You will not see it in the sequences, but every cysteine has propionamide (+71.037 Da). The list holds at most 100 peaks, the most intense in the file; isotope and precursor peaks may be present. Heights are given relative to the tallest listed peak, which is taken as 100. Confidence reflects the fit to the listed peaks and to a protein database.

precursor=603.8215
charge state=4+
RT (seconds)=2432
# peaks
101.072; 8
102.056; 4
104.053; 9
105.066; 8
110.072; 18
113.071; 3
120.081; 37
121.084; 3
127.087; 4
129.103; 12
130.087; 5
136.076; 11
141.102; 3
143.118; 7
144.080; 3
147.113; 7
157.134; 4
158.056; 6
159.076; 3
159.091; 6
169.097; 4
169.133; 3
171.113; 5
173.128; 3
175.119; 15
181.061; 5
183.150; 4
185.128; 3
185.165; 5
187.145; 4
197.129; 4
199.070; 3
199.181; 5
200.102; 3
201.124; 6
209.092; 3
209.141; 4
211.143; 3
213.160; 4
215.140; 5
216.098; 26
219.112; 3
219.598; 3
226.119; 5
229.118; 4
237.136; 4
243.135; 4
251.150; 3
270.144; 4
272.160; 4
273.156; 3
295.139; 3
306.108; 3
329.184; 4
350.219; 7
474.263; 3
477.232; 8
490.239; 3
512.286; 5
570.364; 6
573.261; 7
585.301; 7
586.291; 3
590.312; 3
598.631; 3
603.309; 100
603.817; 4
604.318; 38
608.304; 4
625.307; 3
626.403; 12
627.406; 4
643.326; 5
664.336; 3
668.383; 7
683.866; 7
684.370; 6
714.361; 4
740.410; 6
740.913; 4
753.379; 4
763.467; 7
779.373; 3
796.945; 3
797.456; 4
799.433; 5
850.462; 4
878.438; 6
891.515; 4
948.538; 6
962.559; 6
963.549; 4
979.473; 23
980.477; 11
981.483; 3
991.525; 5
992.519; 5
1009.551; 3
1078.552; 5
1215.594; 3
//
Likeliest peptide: NKPATMATGLVIHVPEYLSAGDK
P(correct): 99%
Matched intensity: 31%
Cleavages seen: 11 of 22
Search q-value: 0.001
Measured neutral mass: 2411.257 Da
Marked peaks: 102.056: imm. E; 104.053: imm. M; 110.072: imm. H; 113.071: b2-H2O²⁺; 129.103: y1-H2O; 130.087: y1-NH3; 136.076: imm. Y; 147.113: y1; 216.098: int SAG; 226.119: b2-NH3; 270.144: int PAT; 272.160: int TGL; 329.184: int LSAG; 350.219: int VIH; 477.232: y5; 490.239: y9²⁺; 512.286: b5; 590.312: y6; 603.817: p⁴⁺; 608.304: y11²⁺; 625.307: b6-H2O; 643.326: b6; 714.361: b7; 753.379: y7; 799.433: y15²⁺; 979.473: y9; 980.477: y9 13C; 981.483: y9 13C2; 992.519: y19-H2O²⁺; 1078.552: y10; 1215.594: y11

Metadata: The proteins had been digested by trypsin. Analysis was carried out on Q Exactive.